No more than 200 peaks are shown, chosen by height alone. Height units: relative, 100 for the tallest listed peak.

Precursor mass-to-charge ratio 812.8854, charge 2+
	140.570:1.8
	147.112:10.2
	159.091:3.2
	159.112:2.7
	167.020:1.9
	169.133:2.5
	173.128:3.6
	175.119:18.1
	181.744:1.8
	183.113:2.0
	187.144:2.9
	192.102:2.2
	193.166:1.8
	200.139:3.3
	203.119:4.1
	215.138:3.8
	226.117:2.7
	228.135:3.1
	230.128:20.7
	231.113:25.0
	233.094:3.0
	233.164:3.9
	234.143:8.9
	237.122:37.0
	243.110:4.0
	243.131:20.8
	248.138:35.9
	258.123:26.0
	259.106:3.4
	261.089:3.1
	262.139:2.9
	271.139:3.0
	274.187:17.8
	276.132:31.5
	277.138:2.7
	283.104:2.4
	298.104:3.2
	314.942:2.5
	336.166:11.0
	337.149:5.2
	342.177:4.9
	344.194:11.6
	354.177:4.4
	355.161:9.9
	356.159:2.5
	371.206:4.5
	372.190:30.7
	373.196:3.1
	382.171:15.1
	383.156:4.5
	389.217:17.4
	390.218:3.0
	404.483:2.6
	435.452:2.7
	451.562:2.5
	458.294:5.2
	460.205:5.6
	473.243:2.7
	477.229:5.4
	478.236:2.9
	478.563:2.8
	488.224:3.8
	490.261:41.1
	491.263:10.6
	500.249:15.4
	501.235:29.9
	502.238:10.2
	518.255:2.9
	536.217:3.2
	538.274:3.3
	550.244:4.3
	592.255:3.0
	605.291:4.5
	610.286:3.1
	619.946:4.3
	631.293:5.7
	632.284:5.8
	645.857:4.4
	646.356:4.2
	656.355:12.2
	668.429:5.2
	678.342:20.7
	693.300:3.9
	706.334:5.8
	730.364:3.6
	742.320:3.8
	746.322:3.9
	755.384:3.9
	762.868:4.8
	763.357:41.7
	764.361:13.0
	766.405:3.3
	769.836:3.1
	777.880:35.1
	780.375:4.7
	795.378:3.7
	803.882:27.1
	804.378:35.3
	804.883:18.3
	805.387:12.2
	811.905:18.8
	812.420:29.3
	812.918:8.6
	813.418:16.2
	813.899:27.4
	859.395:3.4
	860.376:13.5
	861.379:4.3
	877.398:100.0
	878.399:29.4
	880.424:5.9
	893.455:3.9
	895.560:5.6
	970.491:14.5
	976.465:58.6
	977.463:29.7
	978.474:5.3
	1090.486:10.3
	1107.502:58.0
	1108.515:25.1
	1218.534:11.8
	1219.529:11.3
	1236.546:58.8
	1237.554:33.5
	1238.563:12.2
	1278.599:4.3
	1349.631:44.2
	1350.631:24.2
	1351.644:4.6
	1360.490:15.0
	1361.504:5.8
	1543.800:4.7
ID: QFIEMVNGTDSEVR
Estimated confidence: high, 99%
Alternatives: none
Mods: none
Calculated monoisotopic mass: 1623.7563 Da
Error: -0.0 ppm
Explained intensity: 65%
Cleavages seen: 11 of 13
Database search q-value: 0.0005
Fragment ions:
y1: 175.119
internal-IE-CO: 215.138
internal-EM-CO: 233.094
internal-IE: 243.131
a2: 248.138
b2-H2O: 258.123
b2-NH3: 259.106
internal-EM: 261.089
internal-VNG: 271.139
y2: 274.187
b2: 276.132
b2 iso1: 277.138
b3-H2O: 371.206
b3-NH3: 372.190
b3-NH3 iso1: 373.196
b3: 389.217
b3 iso1: 390.218
internal-IEMV: 473.243
y4: 490.261
y4 iso1: 491.263
b4-H2O: 500.249
b4-NH3: 501.235
b4-NH3 iso1: 502.238
b4: 518.255
y5: 605.291
b5-H2O: 631.293
y6: 706.334
b6-H2O: 730.364
y7-NH3: 746.322
y7: 763.357
y7 iso1: 764.361
p-H2O^2: 803.882
p-NH3^2: 804.378
p-NH3^2 iso1: 804.883
p-NH3^2 iso2: 805.387
y8-H2O: 859.395
y8-NH3: 860.376
y8-NH3 iso1: 861.379
y8: 877.398
y8 iso1: 878.399
y9: 976.465
y9 iso1: 977.463
y9 iso2: 978.474
y10-NH3: 1090.486
y10: 1107.502
y10 iso1: 1108.515
y11-H2O: 1218.534
y11-H2O iso1: 1219.529
y11: 1236.546
y11 iso1: 1237.554
y11 iso2: 1238.563
y12: 1349.631
y12 iso1: 1350.631
y12 iso2: 1351.644

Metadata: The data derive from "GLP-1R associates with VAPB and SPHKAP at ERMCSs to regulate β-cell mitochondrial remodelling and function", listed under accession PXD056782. Sampled organism(s): Rattus norvegicus. The protease used was trypsin. Tandem mass spectra were obtained on Q Exactive by means of HCD fragmentation.